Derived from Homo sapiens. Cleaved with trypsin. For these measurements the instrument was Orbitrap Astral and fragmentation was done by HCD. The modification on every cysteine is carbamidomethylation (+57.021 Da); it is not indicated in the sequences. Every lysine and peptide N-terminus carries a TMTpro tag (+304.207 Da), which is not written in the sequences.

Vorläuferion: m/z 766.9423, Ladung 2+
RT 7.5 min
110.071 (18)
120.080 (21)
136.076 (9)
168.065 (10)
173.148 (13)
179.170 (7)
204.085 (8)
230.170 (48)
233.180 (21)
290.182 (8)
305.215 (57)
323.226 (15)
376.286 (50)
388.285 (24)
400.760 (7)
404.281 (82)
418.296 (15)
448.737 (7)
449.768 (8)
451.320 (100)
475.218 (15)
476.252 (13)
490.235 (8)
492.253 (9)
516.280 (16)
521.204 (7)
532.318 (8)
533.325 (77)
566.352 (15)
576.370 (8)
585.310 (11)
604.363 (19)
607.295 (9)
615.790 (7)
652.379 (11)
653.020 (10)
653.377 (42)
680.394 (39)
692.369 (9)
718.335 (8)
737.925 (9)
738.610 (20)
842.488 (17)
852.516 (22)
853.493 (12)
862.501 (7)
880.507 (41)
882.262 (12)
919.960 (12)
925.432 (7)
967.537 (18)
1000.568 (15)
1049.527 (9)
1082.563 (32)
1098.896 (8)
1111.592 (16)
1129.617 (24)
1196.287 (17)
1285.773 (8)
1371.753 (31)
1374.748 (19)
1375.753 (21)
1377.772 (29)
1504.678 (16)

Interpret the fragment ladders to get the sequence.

Precursor m/z 766.9423, charge 2+, neutral mass 1531.870 Da.

y series, C-terminal end first, starting from the mass of water plus a proton (19.018):
y1 451.320: +432.302 = K(+304.21)
y2 566.352: +115.032 = D
y3 653.377: +87.025 = S
y5 853.493: +200.116 = a gap that may be L/I + S, or T + V (this step gives no order)
y6 1000.568: +147.075 = F
y7 1129.617: +129.049 = E
From the last y ion up to MH+: 403.26 = V with the terminal +304.21

The b series is read from the N-terminus and starts from a proton (1.007):
b1 404.281: +403.274 = V with the terminal +304.21
b2 533.325: +129.044 = E
b3 680.394: +147.069 = F
b5 880.507: +200.113 = a gap that may be L/I + S, or T + V (this step gives no order)
b6 967.537: +87.030 = S
b7 1082.563: +115.026 = D
Going from the last b ion to the whole peptide (MH+ minus water): 432.30 = K(+304.21)

Combined: VEF[gap 200.113]SDK. These steps give only the mass of each gap.

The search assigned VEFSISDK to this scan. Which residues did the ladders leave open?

- SI: calculated 200.116, observed 200.113
Calculated mass 1531.874 Da; observed 1531.870 Da.

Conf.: high, 99%
Assigned peaks:
immonium F 120.080
intact tag 305.215
a1 376.286
b1 404.281
y1 451.320
b2 533.325
y2 566.352
y3 653.377
b3 680.394
a5 852.516
y5 853.493
b5-18 862.501
b5 880.507
b6 967.537
y6 1000.568
b7 1082.563
y7-18 1111.592
y7 1129.617